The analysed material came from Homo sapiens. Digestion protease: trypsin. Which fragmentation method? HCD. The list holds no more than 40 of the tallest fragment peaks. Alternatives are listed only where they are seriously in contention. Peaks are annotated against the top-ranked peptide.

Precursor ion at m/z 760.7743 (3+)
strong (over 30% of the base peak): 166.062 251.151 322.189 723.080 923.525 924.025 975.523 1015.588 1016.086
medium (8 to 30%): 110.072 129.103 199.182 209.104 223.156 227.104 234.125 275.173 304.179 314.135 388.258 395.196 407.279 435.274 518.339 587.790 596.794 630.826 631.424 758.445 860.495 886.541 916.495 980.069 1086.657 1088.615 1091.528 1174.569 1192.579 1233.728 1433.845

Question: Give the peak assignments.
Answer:
275.173: y2 +QK
388.258: y3 +L
758.445: y6 +EIQ
886.541: y7 +K
1086.657: y9 +SL
1233.728: y10 +F
1433.845: y12 +SI
923.525: y16^2
980.069: y17^2 +L
1015.588: y18^2 +A
723.080: y19^3 +H
251.151: b2 +IH
322.189: b3 +A
435.274: b4 +L
129.103: y1-H2O
304.179: b3-H2O
916.495: b9-H2O
223.156: a2
407.279: a4
209.104: internal-HA
227.104: internal-PE
314.135: internal-PES
110.072: H immonium
924.025: y16^2 13C
1016.086: y18^2 13C

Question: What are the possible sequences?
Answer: IHALPESVSIFSLKEIQLQK, probability 99%